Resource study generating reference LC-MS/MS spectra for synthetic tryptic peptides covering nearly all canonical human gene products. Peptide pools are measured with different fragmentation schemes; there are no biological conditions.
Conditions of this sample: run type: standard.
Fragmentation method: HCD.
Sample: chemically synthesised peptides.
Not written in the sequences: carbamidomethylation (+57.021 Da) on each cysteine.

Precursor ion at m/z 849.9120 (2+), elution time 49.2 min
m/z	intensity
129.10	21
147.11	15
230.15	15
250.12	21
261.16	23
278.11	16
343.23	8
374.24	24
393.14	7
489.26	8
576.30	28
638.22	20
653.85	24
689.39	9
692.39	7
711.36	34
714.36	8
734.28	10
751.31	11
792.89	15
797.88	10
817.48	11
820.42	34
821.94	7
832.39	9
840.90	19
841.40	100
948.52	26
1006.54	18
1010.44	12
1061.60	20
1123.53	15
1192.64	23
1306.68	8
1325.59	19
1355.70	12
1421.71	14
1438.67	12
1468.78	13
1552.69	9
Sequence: NYDNMLKMLSDLNK (confidence 99%)
Modified residues: none; Mass error: -1.3 ppm; Bonds covered: 13 of 13; Precursor neutral mass: 1697.809 Da; Stretches of unproven order: none
Assignments: y1-H2O 129.10, y1 147.11, a2 250.12, y2 261.16, b2 278.11, y3 374.24, b3 393.14, y4 489.26, y5 576.30, b5 638.22, y11(2+) 653.85, y6 689.39, y12(2+) 711.36, b6-NH3 734.28, b6 751.31, y13(2+) 792.89, y7 820.42, p-H2O(2+) 840.90, p-NH3(2+) 841.40, y8 948.52, b8 1010.44, y9 1061.60, b9 1123.53, y10 1192.64, y11 1306.68, b11 1325.59, y12 1421.71, b12 1438.67